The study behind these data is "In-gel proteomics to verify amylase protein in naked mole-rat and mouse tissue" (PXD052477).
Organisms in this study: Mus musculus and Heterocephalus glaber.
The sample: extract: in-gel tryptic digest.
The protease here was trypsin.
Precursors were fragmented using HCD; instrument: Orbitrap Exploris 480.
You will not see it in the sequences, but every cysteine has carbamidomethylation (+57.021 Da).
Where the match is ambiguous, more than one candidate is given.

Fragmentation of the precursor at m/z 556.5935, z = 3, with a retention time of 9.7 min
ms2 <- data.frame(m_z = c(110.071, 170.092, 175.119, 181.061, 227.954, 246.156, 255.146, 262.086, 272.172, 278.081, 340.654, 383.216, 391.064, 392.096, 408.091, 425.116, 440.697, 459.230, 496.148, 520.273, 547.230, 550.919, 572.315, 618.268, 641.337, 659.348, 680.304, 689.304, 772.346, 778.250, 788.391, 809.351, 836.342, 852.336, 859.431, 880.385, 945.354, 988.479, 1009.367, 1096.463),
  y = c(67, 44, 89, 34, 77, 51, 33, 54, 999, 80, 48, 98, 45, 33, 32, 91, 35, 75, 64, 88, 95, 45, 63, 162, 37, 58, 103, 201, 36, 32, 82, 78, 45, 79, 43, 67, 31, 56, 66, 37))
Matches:
  GRGSTISEAECHHAR: firm
Formula: C65H106N26O24S
Mass error: -0.4 ppm
Share of listed intensity explained: 34%
Backbone bonds with an ion: 10 of 14
Protein match: PHD finger protein 24 (Phf24, Q80TL4)
Residues whose order the peaks leave open: G1-T5
Fragment annotation:
- 110.071: Imm-H
- 175.119: y1
- 246.156: y2
- 340.654: y5^2+
- 383.216: y3
- 440.697: y7^2+
- 459.230: b5
- 520.273: y4
- 550.919: prec-17^3+
- 572.315: b6
- 641.337: b7-18
- 659.348: b7
- 680.304: y5
- 788.391: b8
- 809.351: y6
- 859.431: b9
- 880.385: y7
- 988.479: b10
- 1096.463: y9